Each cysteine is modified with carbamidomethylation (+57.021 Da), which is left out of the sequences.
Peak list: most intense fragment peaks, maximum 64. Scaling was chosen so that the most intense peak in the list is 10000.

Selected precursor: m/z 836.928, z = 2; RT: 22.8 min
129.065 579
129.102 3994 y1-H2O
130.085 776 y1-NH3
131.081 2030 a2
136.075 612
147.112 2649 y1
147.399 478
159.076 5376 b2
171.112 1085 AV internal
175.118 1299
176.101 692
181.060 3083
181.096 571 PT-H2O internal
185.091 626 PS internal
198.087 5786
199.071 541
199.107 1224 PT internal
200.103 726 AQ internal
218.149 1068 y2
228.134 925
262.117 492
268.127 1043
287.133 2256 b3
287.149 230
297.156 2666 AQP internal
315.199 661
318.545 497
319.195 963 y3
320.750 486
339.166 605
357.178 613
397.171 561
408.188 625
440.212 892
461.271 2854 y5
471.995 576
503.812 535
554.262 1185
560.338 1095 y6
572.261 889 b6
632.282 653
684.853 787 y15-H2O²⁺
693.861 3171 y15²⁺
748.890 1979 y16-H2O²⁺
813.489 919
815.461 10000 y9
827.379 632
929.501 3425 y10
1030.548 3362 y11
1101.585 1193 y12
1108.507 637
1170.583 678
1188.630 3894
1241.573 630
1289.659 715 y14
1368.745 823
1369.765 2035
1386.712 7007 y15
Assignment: SAQPTSATNPSAVAATAK
How sure: 99%
PTMs: none | From protein: Uncharacterized protein (PHATRDRAFT_47908, B7G5B9) | Residues: 134-151 | Protein's organism: Phaeodactylum tricornutum

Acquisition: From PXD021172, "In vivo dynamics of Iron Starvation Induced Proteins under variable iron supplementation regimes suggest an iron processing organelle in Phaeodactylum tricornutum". Sample: Phaeodactylum tricornutum. Experimental condition: material: cells. Enzyme: trypsin. Which instrument? Q Exactive Plus.